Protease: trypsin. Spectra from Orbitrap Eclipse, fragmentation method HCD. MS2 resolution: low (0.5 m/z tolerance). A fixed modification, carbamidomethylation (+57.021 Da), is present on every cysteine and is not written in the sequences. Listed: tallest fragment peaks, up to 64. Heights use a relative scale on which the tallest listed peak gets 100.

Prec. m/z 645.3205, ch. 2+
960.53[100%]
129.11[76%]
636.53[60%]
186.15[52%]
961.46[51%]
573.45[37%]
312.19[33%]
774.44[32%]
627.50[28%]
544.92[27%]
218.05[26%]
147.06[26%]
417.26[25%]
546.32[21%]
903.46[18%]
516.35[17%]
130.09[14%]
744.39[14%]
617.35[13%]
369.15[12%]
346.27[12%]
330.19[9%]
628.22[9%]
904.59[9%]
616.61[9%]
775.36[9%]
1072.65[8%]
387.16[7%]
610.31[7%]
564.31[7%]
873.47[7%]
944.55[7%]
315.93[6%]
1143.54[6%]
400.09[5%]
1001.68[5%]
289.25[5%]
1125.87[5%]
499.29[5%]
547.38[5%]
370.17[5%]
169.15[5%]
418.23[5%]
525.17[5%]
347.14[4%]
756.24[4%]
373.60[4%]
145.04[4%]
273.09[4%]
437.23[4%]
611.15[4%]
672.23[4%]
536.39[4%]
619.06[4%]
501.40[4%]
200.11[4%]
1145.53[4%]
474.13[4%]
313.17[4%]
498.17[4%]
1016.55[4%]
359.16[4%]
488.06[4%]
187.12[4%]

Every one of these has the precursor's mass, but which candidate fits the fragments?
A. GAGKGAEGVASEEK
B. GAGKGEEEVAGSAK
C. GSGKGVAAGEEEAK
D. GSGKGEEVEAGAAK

D.

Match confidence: confident, 99%
Assignments: 129.11 (y1-H2O); 145.04 (b2); 147.06 (y1); 200.11 (y2-H2O); 218.05 (y2); 289.25 (y3); 312.19 (b4-H2O); 330.19 (b4); 346.27 (y4); 359.16 (a5); 369.15 (b5-H2O); 387.16 (b5); 417.26 (y5); 418.23 (y5 isotope); 498.17 (b6-H2O); 499.29 (b6-NH3); 516.35 (b6); 544.92 (y11^2); 546.32 (y6); 547.38 (y6 isotope); 573.45 (y12^2); 628.22 (b7-NH3); 636.53 (parent-H2O^2); 744.39 (b8); 774.44 (y8); 775.36 (y8 isotope); 873.47 (b9); 903.46 (y9); 904.59 (y9 isotope); 944.55 (b10); 960.53 (y10); 961.46 (y10 isotope); 1072.65 (b12); 1143.54 (b13); 1145.53 (y12)